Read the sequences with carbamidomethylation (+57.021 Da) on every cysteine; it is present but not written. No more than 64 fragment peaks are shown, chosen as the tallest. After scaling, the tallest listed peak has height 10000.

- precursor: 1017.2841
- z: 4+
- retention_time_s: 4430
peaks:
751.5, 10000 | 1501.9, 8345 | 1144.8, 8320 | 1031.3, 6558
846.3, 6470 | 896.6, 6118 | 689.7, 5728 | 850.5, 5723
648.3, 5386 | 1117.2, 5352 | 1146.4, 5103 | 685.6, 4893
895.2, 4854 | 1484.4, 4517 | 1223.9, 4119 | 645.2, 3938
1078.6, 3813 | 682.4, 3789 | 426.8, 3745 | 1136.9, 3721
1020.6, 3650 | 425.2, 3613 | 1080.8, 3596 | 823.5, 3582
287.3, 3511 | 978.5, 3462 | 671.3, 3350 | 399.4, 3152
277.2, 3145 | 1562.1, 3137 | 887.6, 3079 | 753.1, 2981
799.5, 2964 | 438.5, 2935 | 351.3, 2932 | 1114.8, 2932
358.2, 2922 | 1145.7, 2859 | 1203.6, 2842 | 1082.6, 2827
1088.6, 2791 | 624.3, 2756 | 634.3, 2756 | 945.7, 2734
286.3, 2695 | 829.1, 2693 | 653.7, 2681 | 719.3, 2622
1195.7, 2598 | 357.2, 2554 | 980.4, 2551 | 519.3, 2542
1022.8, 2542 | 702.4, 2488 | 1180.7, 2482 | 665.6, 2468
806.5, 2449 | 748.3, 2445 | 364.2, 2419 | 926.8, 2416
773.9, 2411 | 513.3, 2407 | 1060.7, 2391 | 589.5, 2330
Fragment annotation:
m/z 277.2: y4++
m/z 624.3: y5
m/z 850.5: y7
m/z 978.5: y8
m/z 653.7: y11++
m/z 1501.9: y13
m/z 751.5: y13++
m/z 1031.3: y19++
m/z 1144.8: y22++
m/z 519.3: b4
m/z 286.3: y2-NH3
m/z 1195.7: a10
m/z 1060.7: b9 or y9-NH3
Peptide: LLYECNPVAYIIEQAGGLATTGTQPVLDVKPEAIHQR selected as M+1
How sure: moderate, 75%
Other possibilities: LLYECNPVAYIIEQAGGLATTGTQ(+0.98)PVLDVKPEAIHQR (very weak, 10%)
Deamidation and a 13C precursor both add about 1 Da.
Protein match: Fructose-1,6-bisphosphatase isozyme 2 (FBP2, O00757)
Protein positions: 278-314

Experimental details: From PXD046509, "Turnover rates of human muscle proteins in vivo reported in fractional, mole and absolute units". The sample under study is from Homo sapiens. The sample: material: vastus lateralis muscle; clinical group: healthy, physically active; treatment: daily deuterium oxide (D2O) intake; time: day 8 of D2O intake. The protease used was trypsin. Mass spectrometer: Q Exactive HF. Fragmentation method: HCD. Fragment m/z values are accurate only to about 0.5.